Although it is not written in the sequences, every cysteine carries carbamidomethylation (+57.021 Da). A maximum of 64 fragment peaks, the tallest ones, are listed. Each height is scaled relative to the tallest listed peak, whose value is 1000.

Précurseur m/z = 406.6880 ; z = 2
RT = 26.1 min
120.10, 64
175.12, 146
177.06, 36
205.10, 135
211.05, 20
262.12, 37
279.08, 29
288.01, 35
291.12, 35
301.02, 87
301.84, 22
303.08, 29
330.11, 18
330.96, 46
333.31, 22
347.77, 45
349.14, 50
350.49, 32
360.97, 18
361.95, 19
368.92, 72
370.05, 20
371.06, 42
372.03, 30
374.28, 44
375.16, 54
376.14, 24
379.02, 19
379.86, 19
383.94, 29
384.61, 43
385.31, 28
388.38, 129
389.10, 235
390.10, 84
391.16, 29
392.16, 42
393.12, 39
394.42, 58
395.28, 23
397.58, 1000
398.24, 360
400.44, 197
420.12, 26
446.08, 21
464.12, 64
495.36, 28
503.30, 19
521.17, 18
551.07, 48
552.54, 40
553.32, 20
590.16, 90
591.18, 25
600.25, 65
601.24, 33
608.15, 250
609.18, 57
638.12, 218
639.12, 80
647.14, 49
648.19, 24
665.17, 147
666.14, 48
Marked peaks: y1 = 175.12, y3 = 464.12, y4 = 551.07, y5 = 608.15, y6 = 665.17, b2 = 205.10, b3 = 262.12, b4 = 349.14, b5 = 420.12, b6 = 638.12, y3-18 = 446.08, y5-18 = 590.16, y6-18 = 647.14, b4-18 = 330.96, a2 = 177.06, prec-18^2+ = 397.58, y5 isotope = 609.18, b6 isotope = 639.12, y6 isotope = 666.14
Possible sequences:
1. FGGSAW(+31.99)R, probability 0.90
Chemical formula: C36H49N11O11; Monoisotopic mass: 811.3613 Da; Precursor error: +0.2 ppm; Source protein: Trehalose-6-phosphate hydrolase (treC, P28904); Protein positions: 145-151

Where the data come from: The origin of the sample is Escherichia coli. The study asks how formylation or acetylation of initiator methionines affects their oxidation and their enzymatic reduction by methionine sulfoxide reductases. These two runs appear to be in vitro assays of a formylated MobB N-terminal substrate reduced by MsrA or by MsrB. Experimental condition: method: C18 nanoLC, Orbitrap Fusion Lumos, positive mode, DDA CID. Digestion: trypsin. Method used for fragmentation: CID. Low-resolution MS/MS; allow 0.5 m/z on fragment masses.